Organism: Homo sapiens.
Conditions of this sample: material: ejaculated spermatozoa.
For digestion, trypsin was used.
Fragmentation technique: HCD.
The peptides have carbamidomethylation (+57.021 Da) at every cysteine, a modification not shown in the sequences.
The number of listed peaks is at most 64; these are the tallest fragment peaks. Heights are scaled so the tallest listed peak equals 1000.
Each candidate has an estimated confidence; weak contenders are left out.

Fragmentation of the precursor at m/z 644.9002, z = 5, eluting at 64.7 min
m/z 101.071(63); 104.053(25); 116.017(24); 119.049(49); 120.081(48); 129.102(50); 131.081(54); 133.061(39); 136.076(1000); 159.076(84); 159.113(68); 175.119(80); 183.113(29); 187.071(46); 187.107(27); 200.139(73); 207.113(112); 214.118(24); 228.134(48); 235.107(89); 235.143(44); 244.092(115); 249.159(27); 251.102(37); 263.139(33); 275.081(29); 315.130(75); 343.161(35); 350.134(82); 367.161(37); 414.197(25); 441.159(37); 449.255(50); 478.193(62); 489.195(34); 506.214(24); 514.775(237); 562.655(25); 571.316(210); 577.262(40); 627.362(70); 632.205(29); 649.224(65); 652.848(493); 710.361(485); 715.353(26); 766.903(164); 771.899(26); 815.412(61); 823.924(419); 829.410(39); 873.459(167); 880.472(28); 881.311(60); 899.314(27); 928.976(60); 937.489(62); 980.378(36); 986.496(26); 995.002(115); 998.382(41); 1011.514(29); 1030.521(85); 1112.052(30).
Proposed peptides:
  ASSENCYSVYADQVNIDYLMNRPQNLR [99%]
Molecular formula: C136H210N40O47S2; Calculated mass: 3219.4713 Da; Precursor mass error: -2.1 ppm; Explained intensity: 91%; Cleavages seen: 18 of 26; Precursor neutral mass: 3219.465 Da; Order not fixed by the main ion series: A1-S2, S3-N5, Y7-S8, N21-R22, P23-L26
Matched peaks:
* 175.119 = y1
* 627.362 = y5
* 449.255 = y7(2+)
* 514.775 = y8(2+)
* 571.316 = y9(2+)
* 652.848 = y10(2+)
* 710.361 = y11(2+)
* 766.903 = y12(2+)
* 823.924 = y13(2+)
* 873.459 = y14(2+)
* 937.489 = y15(2+)
* 995.002 = y16(2+)
* 1030.521 = y17(2+)
* 1112.052 = y18(2+)
* 159.076 = b2
* 489.195 = b5
* 649.224 = b6
* 899.314 = b8
* 998.382 = b9
* 880.472 = y7-17
* 1011.514 = y8-17
* 815.412 = y13-17(2+)
* 928.976 = y15-17(2+)
* 986.496 = y16-17(2+)
* 881.311 = b8-18
* 980.378 = b9-18
* 131.081 = a2
* 159.113 = internal SV-28
* 187.071 = internal AD
* 187.107 = internal SV
* 200.139 = internal QV-28
* 207.113 = internal YA-28
* 214.118 = internal VN
* 228.134 = internal QV
* 235.107 = internal YA
* 235.143 = internal VY-28
* 244.092 = internal EN
* 251.102 = internal YS
* 263.139 = internal VY
* 275.081 = internal NC
* 315.130 = internal ADQ
* 343.161 = internal DQV
* 350.134 = internal YAD
* 414.197 = internal ADQV
* 478.193 = internal YADQ
* 101.071 = Imm-Q
* 104.053 = Imm-M
* 136.076 = Imm-Y